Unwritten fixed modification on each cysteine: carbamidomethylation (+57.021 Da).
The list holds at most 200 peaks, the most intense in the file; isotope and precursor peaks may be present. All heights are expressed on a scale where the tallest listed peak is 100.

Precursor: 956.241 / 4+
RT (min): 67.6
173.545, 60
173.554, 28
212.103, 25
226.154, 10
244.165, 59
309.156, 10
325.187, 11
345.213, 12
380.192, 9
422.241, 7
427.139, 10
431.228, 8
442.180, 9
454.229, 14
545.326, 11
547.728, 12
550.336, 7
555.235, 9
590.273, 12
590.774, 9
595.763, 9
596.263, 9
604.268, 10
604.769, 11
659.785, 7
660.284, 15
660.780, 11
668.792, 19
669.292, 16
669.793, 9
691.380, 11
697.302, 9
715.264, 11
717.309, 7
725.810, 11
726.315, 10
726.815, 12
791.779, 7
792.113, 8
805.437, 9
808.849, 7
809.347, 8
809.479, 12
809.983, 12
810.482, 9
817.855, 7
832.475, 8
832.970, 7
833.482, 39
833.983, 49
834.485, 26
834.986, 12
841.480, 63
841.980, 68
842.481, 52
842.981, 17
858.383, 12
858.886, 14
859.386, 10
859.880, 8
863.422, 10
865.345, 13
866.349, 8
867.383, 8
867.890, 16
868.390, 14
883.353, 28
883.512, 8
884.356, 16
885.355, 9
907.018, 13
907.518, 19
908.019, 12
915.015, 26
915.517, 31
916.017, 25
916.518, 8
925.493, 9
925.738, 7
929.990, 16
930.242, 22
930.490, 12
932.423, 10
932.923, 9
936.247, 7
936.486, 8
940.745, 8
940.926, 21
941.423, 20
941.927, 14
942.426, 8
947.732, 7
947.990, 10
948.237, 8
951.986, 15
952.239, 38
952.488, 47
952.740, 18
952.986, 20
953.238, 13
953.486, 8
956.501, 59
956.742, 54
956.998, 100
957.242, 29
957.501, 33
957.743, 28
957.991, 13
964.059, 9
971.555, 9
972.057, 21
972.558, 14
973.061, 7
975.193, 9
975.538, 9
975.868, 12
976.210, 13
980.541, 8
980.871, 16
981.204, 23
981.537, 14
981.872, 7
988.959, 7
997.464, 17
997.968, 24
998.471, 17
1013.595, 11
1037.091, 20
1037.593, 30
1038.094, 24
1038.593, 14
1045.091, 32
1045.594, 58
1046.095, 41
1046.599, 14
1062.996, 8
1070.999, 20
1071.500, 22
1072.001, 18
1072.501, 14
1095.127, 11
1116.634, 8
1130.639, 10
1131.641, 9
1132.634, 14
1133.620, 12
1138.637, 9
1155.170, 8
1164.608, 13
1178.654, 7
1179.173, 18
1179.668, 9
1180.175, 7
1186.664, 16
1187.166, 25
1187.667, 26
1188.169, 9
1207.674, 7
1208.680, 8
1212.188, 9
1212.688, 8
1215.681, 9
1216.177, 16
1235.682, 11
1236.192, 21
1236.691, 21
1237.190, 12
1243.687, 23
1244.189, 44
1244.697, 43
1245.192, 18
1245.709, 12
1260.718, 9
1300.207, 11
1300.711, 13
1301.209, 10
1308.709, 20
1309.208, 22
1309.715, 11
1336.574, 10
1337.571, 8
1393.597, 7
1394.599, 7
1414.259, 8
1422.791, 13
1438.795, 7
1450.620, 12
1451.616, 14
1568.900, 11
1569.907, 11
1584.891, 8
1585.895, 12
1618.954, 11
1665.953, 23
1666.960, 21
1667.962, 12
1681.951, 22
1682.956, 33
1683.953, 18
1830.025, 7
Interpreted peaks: y2 +PK (244.165) | y3 +T (345.213) | y5 +SL (545.326) | y10 (1132.634) | y11 +K (1260.718) | y14 +PNI (1584.891) | y15 +P (1681.951) | y15++ (841.480) | y16++ +F (915.015) | y17++ +I (971.555) | y18++ +F (1045.091) | y21++ +PSV (1186.664) | y23++ +GG (1243.687) | y27+++ (980.541) | b3 +ECH (427.139) | b4 +K (555.235) | b5 +C (715.264) | b7 +PA (883.353) | b7++ (442.180) | b9++ +PN (547.728) | b10++ +L (604.268) | b11 +E (1336.574) | b11++ (668.792) | b12 +G (1393.597) | b12++ (697.302) | b13 +G (1450.620) | b13++ (725.810) | b15++ +PS (817.855) | b16++ +V (867.383) | b17++ +F (940.926) | b18++ +I (997.464) | b19++ +F (1070.999) | y2-H2O (226.154) | y15-CH4SO++ (809.479) | y15-H2O++ (832.475) | b7-H2O (865.345) | b10-NH3++ (595.763) | b11-H2O++ (659.785) | b11-NH3++ (660.284) | b15-H2O++ (808.849) | b16-H2O++ (858.383) | b18-NH3++ (988.959) | precursor-NH3++++ (951.986) | internal GGP (212.103) | internal PPN (309.156) | internal PNL (325.187) | internal PAPN (380.192) | internal PPNI (422.241) | internal PSVF (431.228) | internal PNLE (454.229) | internal PPNIK (550.336) | internal PSVFIF (691.380) | b10-NH3++ iso1 (596.263) | b10++ iso1 (604.769) | b11-NH3++ iso1 (660.780) | b11++ iso1 (669.292) | b11++ iso2 (669.793) | b13++ iso1 (726.315) | b13++ iso2 (726.815) | b15-H2O++ iso1 (809.347) | y15-CH4SO++ iso1 (809.983) | y15-CH4SO++ iso2 (810.482) | y15-H2O++ iso1 (832.970) | y15++ iso1 (841.980) | y15++ iso2 (842.481) | y15++ iso3 (842.981) | b16-H2O++ iso1 (858.886) | b16-H2O++ iso2 (859.386) | b16-H2O++ iso3 (859.880) | b7-H2O iso1 (866.349) | b7 iso1 (884.356) | b7 iso2 (885.355) | y16++ iso1 (915.517) | y16++ iso2 (916.017) | y16++ iso3 (916.518) | b17++ iso1 (941.423) | b17++ iso2 (941.927) | b17++ iso3 (942.426) | precursor-NH3++++ iso1 (952.239) | precursor-NH3++++ iso2 (952.488) | precursor-NH3++++ iso3 (952.740) | y27+++ iso1 (980.871) | y27+++ iso2 (981.204) | y27+++ iso3 (981.537) | b18++ iso1 (997.968) | b18++ iso2 (998.471) | y18++ iso1 (1045.594) | y18++ iso2 (1046.095) | y18++ iso3 (1046.599) | b19++ iso1 (1071.500) | b19++ iso2 (1072.001) | b19++ iso3 (1072.501) | y21++ iso1 (1187.166) | y21++ iso2 (1187.667) | y21++ iso3 (1188.169) | y23++ iso1 (1244.189) | y23++ iso2 (1244.697) | y23++ iso3 (1245.192) | b11 iso1 (1337.571) | b12 iso1 (1394.599) | b13 iso1 (1451.616) | y14 iso1 (1585.895) | y15 iso1 (1682.956) | y15 iso2 (1683.953)
Sequence: ECHKCPAPNLEGGPSVFIFPPNIKDVLM[Oxidation]ISLTPK
Certainty: 99%
Runners-up: none in contention
Elemental formula: C172H273N43O49S3; Calculated monoisotopic mass: 3820.9354 Da; Share of listed intensity explained: 54%; Cleavages seen: 20 of 33; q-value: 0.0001; Residues the ladder does not order: E1-H3, P6-A7, P8-N9, P14-S15, P21-I23, D25-I29, S30-L31, P33-K34

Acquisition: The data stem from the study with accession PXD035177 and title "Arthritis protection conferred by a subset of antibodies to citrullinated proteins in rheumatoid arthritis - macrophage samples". Species of origin: Mus musculus. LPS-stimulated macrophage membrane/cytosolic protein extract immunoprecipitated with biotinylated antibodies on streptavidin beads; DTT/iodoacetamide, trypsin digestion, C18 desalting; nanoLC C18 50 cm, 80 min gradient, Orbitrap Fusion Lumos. The sample: material: macrophage protein extract; treatment: LPS stimulation overnight; dose: 500 ng/ml LPS; extract: immunoprecipitation with biotinylated monoclonal antibody. The digestion used trypsin. Mass spectrometer Orbitrap Fusion Lumos, fragmentation HCD.